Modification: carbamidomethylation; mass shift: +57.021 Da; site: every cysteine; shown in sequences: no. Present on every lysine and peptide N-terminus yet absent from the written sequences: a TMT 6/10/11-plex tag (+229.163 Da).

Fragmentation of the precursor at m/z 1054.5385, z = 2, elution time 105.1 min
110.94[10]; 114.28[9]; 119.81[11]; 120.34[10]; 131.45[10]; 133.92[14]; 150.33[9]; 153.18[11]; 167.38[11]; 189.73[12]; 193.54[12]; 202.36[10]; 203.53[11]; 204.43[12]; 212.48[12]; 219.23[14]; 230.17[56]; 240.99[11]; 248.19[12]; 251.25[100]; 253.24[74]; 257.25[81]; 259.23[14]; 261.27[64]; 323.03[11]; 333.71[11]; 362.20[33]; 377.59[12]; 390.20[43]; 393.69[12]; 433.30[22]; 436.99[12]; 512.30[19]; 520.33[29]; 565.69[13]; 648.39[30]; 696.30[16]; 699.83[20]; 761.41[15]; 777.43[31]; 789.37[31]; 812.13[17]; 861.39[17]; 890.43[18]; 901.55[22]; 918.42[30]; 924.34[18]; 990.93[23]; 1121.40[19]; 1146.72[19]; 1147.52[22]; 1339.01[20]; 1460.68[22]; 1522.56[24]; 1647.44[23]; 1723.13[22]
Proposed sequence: CIGGGDETQALEQSGK (prob. 99%)
Mods: only the fixed ones | Molecular formula: C81[13C]8H148N22[15N]2O32S | Precursor mass error: +0.2 ppm | From protein: Glutaredoxin 3 (MGAL_10B007503, A0A8B6F9G8)
Peak labels: 433.30 (y2), 520.33 (y3), 648.39 (y4), 777.43 (y5), 390.20 (b1), 789.37 (b6), 918.42 (b7), 1147.52 (b9), 1460.68 (b12), 362.20 (a1), 230.17 (cleaved tag)

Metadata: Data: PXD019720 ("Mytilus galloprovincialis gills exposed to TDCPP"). Derived from Mytilus galloprovincialis. The sample: run type: fraction series; material: gills; mixed conditions: control, solvent control (acetone) and TDCPP 10 µg/L at 7 and 28 days; extract: high pH reversed-phase peptide fraction; fraction: fraction 3. The digestion used trypsin. Source instrument: LTQ Orbitrap Elite.